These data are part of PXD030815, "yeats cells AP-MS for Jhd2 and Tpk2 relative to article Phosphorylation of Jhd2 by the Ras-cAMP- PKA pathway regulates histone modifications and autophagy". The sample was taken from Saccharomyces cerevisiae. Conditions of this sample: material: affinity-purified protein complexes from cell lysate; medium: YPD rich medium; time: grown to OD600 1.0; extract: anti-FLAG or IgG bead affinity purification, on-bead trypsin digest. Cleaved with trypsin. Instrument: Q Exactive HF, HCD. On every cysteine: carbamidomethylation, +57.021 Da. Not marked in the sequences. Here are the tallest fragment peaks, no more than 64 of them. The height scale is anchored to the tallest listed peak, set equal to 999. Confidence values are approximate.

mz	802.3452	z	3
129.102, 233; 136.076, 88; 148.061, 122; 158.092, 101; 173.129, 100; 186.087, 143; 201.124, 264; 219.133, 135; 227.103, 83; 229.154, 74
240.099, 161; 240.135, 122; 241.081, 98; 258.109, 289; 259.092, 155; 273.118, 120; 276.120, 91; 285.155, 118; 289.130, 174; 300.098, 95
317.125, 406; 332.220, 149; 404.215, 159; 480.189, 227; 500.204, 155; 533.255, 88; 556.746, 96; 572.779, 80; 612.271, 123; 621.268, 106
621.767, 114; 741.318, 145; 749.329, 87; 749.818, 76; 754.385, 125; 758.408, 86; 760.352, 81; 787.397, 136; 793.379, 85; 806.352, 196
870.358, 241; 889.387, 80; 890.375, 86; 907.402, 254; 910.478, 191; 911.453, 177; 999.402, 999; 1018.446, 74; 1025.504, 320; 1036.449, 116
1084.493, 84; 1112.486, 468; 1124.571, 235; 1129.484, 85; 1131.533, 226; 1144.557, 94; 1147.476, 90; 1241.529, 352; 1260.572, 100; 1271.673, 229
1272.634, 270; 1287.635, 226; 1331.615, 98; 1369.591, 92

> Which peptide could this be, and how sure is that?
RPENDEEEIEQETGSEEKQE [0.99]

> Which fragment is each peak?
- 148.061: y1+
- 276.120: y2+
- 404.215: y3+
- 533.255: y4+
- 749.329: y6+
- 806.352: y7+
- 907.402: y8+
- 1036.449: y9+
- 612.271: b5+
- 741.318: b6+
- 870.358: b7+
- 999.402: b8+
- 500.204: b8++
- 1112.486: b9+
- 556.746: b9++
- 1241.529: b10+
- 621.268: b10++
- 1369.591: b11+
- 749.818: b12++
- 1129.484: b19++
- 258.109: y2-H2O+
- 259.092: y2-NH3+
- 889.387: y8-H2O+
- 890.375: y8-NH3+
- 1147.476: y10-NH3+
- 1084.493: a9+
- 227.103: PE internal
- 621.767: b10++ 13C